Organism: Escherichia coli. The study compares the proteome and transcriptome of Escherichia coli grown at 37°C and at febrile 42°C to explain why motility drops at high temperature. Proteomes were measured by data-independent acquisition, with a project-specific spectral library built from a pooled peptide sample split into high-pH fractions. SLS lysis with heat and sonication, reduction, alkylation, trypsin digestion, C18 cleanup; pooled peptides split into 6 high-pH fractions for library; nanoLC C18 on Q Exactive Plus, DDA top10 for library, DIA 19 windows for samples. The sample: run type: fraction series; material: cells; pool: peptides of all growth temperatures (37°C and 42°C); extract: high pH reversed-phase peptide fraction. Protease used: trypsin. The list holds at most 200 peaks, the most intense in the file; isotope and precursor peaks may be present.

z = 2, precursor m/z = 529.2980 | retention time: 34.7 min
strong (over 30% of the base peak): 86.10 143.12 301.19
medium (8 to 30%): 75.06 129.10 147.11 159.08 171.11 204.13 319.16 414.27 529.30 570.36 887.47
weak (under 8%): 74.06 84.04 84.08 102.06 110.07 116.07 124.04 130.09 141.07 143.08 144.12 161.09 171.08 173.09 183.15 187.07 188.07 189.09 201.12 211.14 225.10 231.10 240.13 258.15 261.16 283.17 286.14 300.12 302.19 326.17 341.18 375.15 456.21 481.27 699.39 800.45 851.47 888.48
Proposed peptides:
1. GISTEGVLPGK: 99%
Chemical formula: C46H80N12O16
Bond coverage: 8 of 10
From protein: L-serine dehydratase 2 (sdaB, P30744)
Protein positions: 223-233
Explained peaks:
147.11	y1 +K
204.13	y2 +G
301.19	y3 +P
414.27	y4 +L
570.36	y6 +GV
699.39	y7 +E
800.45	y8 +T
887.47	y9 +S
171.11	b2 +GI
258.15	b3 +S
129.10	y1-H2O
130.09	y1-NH3
283.17	y3-H2O
240.13	b3-H2O
341.18	b4-H2O
143.12	a2
529.30	precursor++
159.08	internal-EG-CO
161.09	internal-ST-CO
171.08	internal-ST-H2O
183.15	internal-LP-CO
187.07	internal-EG
189.09	internal-ST
201.12	internal-IS
211.14	internal-LP
231.10	internal-TE
286.14	internal-EGV
375.15	internal-STEG
74.06	imm. T
84.04	imm. E-H2O
84.08	imm. K-NH3
86.10	imm. L/I
102.06	imm. E
144.12	a2 isotope
188.07	internal-EG isotope
302.19	y3 isotope
888.48	y9 isotope